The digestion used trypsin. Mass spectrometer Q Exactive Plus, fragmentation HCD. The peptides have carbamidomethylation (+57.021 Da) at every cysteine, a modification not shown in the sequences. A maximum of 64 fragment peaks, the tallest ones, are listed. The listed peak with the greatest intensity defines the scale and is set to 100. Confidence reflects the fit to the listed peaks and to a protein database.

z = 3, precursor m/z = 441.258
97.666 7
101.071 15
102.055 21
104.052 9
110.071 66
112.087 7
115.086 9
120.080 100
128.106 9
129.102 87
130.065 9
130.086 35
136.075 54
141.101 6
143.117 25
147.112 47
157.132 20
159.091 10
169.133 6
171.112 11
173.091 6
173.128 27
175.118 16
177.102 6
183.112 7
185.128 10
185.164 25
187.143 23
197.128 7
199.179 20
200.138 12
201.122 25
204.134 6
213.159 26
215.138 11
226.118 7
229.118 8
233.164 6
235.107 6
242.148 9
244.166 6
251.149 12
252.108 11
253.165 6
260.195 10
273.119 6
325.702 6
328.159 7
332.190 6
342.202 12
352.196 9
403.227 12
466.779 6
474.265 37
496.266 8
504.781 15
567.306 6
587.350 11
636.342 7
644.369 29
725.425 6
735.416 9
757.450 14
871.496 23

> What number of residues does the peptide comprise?
12 amino acid residues.

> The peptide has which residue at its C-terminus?
Aspartate, i.e. D.

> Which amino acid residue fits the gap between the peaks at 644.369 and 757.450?
The gap is 113.081, which matches leucine or isoleucine (L/I), residue mass 113.084.

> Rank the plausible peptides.
VTLHNLGLALRD (confidence 99%)

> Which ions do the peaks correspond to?
110.07 [H immonium], 112.09 [R-NH3 immonium], 173.13 [a2], 183.11 [b2-H2O], 201.12 [b2], 242.15 [GLA internal], 273.12 [y2-NH3], 352.20 [TLH internal], 403.23 [y3], 474.27 [y4], 496.27 [y9-NH3++], 504.78 [y9++], 587.35 [y5], 644.37 [y6], 735.42 [b7], 757.45 [y7], 871.50 [y8]

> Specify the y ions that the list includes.
y3, y4, y5, y6, y7, y8 and y9.

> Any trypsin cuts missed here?
1 in total, after R11.